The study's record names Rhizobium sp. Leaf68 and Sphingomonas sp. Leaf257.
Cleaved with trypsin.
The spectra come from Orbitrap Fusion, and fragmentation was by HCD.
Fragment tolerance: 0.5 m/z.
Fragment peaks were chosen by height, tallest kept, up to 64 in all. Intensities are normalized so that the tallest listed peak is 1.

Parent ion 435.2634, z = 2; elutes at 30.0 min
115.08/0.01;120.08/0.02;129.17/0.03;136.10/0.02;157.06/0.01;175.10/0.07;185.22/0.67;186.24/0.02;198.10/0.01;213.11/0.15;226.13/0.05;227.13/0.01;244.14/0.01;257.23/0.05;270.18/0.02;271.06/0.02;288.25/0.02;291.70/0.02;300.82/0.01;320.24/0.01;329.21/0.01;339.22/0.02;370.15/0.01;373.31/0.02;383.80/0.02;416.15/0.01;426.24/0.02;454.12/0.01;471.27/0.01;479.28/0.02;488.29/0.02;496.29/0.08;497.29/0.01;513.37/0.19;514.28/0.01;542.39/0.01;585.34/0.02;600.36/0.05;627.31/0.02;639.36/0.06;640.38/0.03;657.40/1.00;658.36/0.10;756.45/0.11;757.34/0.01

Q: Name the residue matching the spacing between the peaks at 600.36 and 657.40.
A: The difference is 57.04, which corresponds to glycine (G), residue mass 57.02.

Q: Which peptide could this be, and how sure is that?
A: LVGSPQIR - high, 99%

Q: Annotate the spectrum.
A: {"y1": 175.10, "a2": 185.22, "b2": 213.11, "y4++": 257.23, "b4-H2O": 339.22, "y4-NH3": 496.29, "y4-NH3 isotope": 497.29, "y4": 513.37, "y4 isotope": 514.28, "y5": 600.36, "y6-H2O": 639.36, "y6": 657.40, "y6 isotope": 658.36, "y7": 756.45, "y7 isotope": 757.34}